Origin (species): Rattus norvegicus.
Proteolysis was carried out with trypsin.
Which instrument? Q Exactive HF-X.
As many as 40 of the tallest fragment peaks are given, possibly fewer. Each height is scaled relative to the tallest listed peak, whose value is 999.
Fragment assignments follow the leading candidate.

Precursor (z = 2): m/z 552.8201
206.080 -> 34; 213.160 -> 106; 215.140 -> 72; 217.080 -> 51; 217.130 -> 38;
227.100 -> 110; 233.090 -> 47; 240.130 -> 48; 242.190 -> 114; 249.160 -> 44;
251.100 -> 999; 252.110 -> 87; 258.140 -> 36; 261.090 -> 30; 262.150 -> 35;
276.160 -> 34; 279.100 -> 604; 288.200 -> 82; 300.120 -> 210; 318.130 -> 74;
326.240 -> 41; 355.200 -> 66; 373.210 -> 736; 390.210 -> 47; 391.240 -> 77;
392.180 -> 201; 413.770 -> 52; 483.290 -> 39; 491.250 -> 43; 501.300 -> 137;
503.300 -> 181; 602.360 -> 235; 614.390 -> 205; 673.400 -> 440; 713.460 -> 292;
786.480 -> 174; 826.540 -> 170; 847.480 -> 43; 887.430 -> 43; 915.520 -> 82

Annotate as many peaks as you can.
internal LV at 213.160; a2 at 251.100; y2-H2O at 258.140; b2-H2O at 261.090; y2 at 276.160; b2 at 279.100; y3-H2O at 355.200; y3 at 373.210; b3 at 392.180; y7(2+) at 413.770; y4-H2O at 483.290; b4 at 491.250; y4 at 501.300; y5 at 614.390; y6 at 713.460; y7 at 826.540

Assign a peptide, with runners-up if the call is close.
DYLVLKPEK
How sure: very high, 99%

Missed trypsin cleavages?
The peptide contains none.